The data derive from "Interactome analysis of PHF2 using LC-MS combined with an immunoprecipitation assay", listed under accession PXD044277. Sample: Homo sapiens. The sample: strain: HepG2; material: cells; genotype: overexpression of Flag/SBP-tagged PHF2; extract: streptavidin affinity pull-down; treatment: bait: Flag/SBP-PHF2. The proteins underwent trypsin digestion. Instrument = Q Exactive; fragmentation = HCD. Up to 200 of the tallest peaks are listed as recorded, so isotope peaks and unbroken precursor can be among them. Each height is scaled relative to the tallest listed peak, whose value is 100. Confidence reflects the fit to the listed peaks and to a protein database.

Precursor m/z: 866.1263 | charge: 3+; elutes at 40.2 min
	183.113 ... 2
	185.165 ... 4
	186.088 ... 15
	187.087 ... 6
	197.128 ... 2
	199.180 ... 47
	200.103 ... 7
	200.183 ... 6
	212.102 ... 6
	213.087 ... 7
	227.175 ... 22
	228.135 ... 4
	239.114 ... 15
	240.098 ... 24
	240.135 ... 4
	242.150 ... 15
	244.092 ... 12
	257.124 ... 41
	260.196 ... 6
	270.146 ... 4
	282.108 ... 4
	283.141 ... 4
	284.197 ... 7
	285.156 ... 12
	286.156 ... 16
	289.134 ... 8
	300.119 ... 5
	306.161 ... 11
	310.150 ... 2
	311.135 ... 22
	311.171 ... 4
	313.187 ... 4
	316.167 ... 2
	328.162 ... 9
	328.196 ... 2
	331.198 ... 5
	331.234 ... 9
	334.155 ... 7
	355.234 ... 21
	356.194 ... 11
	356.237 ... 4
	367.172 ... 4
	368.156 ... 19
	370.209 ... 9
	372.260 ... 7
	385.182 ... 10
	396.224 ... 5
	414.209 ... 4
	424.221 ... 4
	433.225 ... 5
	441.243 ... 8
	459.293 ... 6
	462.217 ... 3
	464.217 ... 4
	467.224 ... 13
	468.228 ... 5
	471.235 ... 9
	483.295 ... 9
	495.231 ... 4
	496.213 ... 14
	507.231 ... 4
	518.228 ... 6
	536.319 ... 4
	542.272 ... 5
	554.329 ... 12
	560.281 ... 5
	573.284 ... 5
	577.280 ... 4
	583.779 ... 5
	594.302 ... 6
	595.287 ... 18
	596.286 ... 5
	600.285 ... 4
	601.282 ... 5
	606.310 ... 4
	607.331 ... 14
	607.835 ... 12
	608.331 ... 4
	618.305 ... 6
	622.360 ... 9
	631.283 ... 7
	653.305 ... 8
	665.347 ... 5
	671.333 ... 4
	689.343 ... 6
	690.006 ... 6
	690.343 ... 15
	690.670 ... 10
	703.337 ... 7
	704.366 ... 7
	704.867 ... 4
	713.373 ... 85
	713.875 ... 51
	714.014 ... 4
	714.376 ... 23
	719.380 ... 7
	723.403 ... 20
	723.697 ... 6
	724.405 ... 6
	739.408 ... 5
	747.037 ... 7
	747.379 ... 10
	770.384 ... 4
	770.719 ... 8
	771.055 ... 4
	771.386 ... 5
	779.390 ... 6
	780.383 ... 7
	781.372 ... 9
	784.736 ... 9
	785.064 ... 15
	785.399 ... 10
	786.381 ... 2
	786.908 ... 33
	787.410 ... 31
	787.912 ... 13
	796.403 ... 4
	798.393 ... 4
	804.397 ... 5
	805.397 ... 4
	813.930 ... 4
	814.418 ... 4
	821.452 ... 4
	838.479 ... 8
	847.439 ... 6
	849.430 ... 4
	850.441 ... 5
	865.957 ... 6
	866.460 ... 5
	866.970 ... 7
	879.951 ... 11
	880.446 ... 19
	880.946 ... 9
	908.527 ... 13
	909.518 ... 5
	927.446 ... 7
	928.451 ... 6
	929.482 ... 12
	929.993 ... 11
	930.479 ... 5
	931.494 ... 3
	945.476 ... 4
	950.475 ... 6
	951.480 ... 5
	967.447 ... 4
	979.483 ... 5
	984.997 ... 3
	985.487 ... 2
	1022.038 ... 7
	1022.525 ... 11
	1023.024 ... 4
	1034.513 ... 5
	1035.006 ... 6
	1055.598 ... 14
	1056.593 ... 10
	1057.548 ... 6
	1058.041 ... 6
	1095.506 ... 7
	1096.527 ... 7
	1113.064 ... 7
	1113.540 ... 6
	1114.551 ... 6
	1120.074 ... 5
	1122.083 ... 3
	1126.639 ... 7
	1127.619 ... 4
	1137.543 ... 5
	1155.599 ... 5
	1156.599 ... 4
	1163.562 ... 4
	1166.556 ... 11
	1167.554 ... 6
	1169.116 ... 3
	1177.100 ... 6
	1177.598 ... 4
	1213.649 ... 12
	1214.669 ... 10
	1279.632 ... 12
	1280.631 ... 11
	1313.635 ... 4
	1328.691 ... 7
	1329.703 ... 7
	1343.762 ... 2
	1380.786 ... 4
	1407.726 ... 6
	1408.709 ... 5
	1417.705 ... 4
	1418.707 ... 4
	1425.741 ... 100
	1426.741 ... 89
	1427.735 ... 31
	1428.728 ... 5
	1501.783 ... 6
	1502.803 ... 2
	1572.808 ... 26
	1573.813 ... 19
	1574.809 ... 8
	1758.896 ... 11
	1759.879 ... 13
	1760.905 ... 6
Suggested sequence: IIQQAGQVWFPDSAFK[+57.0215]TYQAIK
Confidence in the match: 90%
Chemical formula: C122H182N30O33; Mass error: +3.3 ppm; Intensity explained: 60%; Cleavages seen: 18 of 21; Organism: Homo sapiens; Order not fixed by the main ion series: G6-Q7, I21-K22
Ions assigned:
186.09  int GQ
199.18  a2
200.10  int QA
200.18  a2 isotope
213.09  int PD
227.18  b2
228.14  int QV
242.15  int IQ
257.12  int QQ
260.20  y2
282.11  int PDS-H2O
285.16  int GQV
286.16  int VW
300.12  int PDS
306.16  int WF-CO
313.19  int QAI
328.16  int QQA
331.23  y3
334.16  int WF
355.23  b3
356.19  int AGQV
356.24  b3 isotope
370.21  int IQQ
385.18  int QQAG
433.23  int VWF
441.24  int IQQA
459.29  y4
464.22  int TYQA
471.24  int GQVW
483.30  b4
518.23  int PDSAF
536.32  b5-H2O
554.33  b5
607.33  y10(2+)
607.84  y10(2+) isotope
608.33  y10(2+) 2nd isotope
622.36  y5
703.34  int PDSAFK[+57.0215]
704.37  y12-H2O(2+)
704.87  y12-H2O(2+) isotope
713.37  y12(2+)
713.88  y12(2+) isotope
714.38  y12(2+) 2nd isotope
723.40  y6
724.41  y6 isotope
739.41  b7
786.91  y13(2+)
787.41  y13(2+) isotope
787.91  y13(2+) 2nd isotope
821.45  b8-NH3
838.48  b8
879.95  y14(2+)
880.45  y14(2+) isotope
880.95  y14(2+) 2nd isotope
908.53  y7
929.48  y15(2+)
979.48  b17-NH3(2+)
985.00  y16-NH3(2+)
1022.04  y17(2+)
1055.60  y8
1056.59  y8 isotope
1057.55  y18(2+)
1058.04  y18(2+) isotope
1113.06  y19-NH3(2+)
1126.64  y9
1177.10  y20-NH3(2+)
1177.60  y20-NH3(2+) isotope
1213.65  y10
1328.69  y11
1329.70  y11 isotope
1407.73  y12-H2O
1408.71  y12-NH3
1425.74  y12
1426.74  y12 isotope
1427.74  y12 2nd isotope
1428.73  y12 3rd isotope
1572.81  y13
1573.81  y13 isotope
1574.81  y13 2nd isotope
1758.90  y14